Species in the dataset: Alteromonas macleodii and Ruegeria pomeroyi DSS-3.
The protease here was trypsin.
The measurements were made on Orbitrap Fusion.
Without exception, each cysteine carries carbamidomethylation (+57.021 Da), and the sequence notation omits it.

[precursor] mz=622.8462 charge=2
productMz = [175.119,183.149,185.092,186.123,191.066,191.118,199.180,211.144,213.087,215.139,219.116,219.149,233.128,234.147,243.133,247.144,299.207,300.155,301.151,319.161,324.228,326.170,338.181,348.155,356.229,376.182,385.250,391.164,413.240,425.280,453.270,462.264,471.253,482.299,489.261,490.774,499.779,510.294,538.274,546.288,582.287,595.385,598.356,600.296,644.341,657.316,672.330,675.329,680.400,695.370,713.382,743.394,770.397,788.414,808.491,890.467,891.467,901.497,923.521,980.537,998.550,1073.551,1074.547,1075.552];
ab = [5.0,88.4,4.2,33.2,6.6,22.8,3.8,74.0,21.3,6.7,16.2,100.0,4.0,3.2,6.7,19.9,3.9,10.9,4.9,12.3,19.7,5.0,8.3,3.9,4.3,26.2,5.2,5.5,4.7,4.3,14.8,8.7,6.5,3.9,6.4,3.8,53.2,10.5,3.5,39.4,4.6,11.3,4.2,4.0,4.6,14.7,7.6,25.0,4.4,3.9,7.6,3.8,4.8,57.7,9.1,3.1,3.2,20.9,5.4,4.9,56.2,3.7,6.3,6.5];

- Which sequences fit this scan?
  FVPLLEGLGKDG, almost certain, 99%

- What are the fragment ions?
  a2 = 219.149 | internal-PL-CO = 183.149 | internal-PL = 211.144 | y8 = 788.414 | y10 = 998.550 | y10²⁺ = 499.779 | y6 = 546.288 | internal-GK = 186.123 | y4 = 376.182 | y7 = 675.329 | y9 = 901.497 | b2 = 247.144 | internal-PLL = 324.228 | internal-PLLE = 453.270 | y7-H2O = 657.316 | y3 = 319.161 | internal-LEG = 300.155 | internal-PLLEG = 510.294 | internal-LE-CO = 215.139 | internal-LE = 243.133 | y2 = 191.066 | y5-H2O = 471.253 | y5 = 489.261 | y10-H2O = 980.537 | y3-H2O = 301.151 | y8-H2O = 770.397 | internal-LLEG = 413.240 | internal-GLGK = 356.229 | internal-LGK = 299.207 | y10-H2O²⁺ = 490.774

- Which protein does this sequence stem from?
  Protein-L-isoaspartate O-methyltransferase (pcm, Q5LQ09, Ruegeria pomeroyi), residues 204 to 215.

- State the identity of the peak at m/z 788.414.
  m/z 788.414 corresponds to y8, i.e. the last 8 residues (LEGLGKDG), charge 1+.

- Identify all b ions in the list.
  b2.

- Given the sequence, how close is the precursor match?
  Calc. m/z 622.8479, error -2.7 ppm.